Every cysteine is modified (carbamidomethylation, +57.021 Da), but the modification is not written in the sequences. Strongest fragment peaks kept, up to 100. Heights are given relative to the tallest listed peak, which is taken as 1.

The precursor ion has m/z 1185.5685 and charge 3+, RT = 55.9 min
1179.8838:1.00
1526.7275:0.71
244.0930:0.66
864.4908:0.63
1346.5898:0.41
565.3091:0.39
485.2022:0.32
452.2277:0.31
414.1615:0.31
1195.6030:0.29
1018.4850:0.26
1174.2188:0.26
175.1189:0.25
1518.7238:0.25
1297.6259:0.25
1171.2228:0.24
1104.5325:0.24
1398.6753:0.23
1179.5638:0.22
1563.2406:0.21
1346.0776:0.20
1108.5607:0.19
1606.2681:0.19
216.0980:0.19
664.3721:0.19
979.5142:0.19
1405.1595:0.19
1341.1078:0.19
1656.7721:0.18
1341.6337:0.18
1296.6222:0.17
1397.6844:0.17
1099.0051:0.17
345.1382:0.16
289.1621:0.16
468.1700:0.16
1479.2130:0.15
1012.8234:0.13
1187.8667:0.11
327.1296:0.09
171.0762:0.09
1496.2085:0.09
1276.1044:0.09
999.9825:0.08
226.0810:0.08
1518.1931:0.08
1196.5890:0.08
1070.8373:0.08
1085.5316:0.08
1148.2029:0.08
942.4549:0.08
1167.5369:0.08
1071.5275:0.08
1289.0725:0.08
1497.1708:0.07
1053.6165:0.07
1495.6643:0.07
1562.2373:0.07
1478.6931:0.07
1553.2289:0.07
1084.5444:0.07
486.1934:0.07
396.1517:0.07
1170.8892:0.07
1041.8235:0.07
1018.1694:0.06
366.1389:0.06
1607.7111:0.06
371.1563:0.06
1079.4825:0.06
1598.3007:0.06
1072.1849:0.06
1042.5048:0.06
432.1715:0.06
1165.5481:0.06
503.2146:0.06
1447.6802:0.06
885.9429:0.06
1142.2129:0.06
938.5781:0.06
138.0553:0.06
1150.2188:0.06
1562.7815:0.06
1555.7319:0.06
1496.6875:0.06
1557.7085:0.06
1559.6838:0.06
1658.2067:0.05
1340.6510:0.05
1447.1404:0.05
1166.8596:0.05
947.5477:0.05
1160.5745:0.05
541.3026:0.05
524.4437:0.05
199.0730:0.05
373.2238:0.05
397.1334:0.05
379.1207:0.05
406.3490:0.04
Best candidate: NETSAPFKERPTPSLNNNCTTSEDSLVLYNR
Assignment confidence: 99%
Mods: only the fixed ones
Formula: C149H236N44O55S
Calculated monoisotopic mass: 3553.6743 Da
Precursor mass error: +2.6 ppm
Explained intensity: 61%
Bonds covered: 21 of 30
Observed mass: 3553.684 Da
Residues whose order the peaks leave open: N1-E2, P6-K8, P11-T12, P13-N17, S25-L26
Peak identities: [(175.1189, "y1"), (216.0980, "a2"), (226.0810, "b2-H2O"), (244.0930, "b2"), (289.1621, "y2"), (327.1296, "b3-H2O"), (345.1382, "b3"), (373.2238, "internal-PFK"), (414.1615, "b4-H2O"), (432.1715, "b4"), (452.2277, "y3"), (485.2022, "b5-H2O"), (503.2146, "b5"), (565.3091, "y4"), (664.3721, "y5"), (864.4908, "y7"), (942.4549, "b17++"), (979.5142, "y8"), (1079.4825, "b19++"), (1099.0051, "y19++"), (1104.5325, "y29+++"), (1108.5607, "y9"), (1160.5745, "b10"), (1179.5638, "precursor-H2O+++"), (1179.8838, "precursor-NH3+++"), (1195.6030, "y10"), (1276.1044, "y22++"), (1296.6222, "y11"), (1297.6259, "y11 iso1"), (1340.6510, "y23++"), (1341.6337, "b12-NH3"), (1346.0776, "b24++"), (1346.5898, "b24++ iso1"), (1397.6844, "y12"), (1495.6643, "b27++"), (1518.1931, "y26-NH3++"), (1526.7275, "y26++"), (1553.2289, "y27-H2O++"), (1557.7085, "y13"), (1562.2373, "y27++")]

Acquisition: Sample: Homo sapiens. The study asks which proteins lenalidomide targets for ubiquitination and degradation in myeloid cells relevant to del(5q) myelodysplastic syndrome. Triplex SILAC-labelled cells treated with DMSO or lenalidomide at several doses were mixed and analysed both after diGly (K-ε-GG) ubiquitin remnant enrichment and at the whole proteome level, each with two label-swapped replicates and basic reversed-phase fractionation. Experimental condition: extract: whole proteome; method: triplex SILAC (light/medium/heavy), basic reversed-phase fractionation, Q Exactive; silac mix: light DMSO, medium lenalidomide 1 uM, heavy lenalidomide 10 uM; fraction: 02. Proteins were digested with trypsin. MS2 fragmentation method: HCD.